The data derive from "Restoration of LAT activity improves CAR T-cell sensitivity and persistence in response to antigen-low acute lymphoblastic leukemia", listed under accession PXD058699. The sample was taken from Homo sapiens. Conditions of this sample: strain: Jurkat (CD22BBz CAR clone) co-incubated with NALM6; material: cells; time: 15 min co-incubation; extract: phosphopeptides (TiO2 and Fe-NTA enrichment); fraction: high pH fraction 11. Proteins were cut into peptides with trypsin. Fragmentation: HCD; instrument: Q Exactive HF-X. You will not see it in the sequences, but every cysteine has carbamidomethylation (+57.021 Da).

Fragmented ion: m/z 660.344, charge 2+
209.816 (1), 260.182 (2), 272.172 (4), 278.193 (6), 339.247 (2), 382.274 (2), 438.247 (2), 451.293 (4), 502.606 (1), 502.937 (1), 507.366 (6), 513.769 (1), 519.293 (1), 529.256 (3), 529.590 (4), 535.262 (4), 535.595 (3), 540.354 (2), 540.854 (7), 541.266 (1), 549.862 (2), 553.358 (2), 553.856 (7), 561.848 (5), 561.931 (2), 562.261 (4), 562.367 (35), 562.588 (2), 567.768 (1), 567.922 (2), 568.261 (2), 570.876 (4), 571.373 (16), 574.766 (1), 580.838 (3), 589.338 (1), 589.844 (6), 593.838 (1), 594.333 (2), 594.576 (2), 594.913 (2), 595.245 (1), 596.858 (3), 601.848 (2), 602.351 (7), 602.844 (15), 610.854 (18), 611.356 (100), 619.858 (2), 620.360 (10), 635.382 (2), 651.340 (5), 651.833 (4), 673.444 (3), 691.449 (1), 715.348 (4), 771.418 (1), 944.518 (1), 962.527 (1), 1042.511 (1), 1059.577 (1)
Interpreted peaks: 278.193 y2 +PR[Label:13C(6)], 507.366 y4 +PK[Label:2H(4)], 771.418 y6 +PS[Phospho], 382.274 b3 +R[Label:13C(6)]GR[Label:13C(6)], 260.182 y2-H2O, 673.444 y6-H3PO4, 1059.577 y9-H3PO4, 451.293 b4-H3PO4, 715.348 b6-H3PO4, 944.518 b8-H3PO4, 611.356 precursor-H3PO4++, 651.340 precursor-H2O++, 651.833 precursor-NH3++
Putative peptide: R[Label:13C(6)]GR[Label:13C(6)]S[Phospho]PS[Phospho]PK[Label:2H(4)]PR[Label:13C(6)]
Certainty: probable, 85%
Not ruled out: none of these (outside chance, 15%)
PTMs: a heavy SILAC label on R1, a heavy SILAC label on R3, phosphorylation on S4, phosphorylation on S6, a SILAC label on K8 and a heavy SILAC label on R10 | Theoretical neutral mass: 1318.6708 Da | Cleavages seen: 4 of 9 | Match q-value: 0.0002 | From protein: Serine/arginine repetitive matrix protein 2 (SRRM2, Q9UQ35) | Location: 1759-1768 | Protein's organism: Homo sapiens | Observed mass: 1318.673 Da | Order taken from the database: R1-R3, P5-S6, P7-K8, P9-R10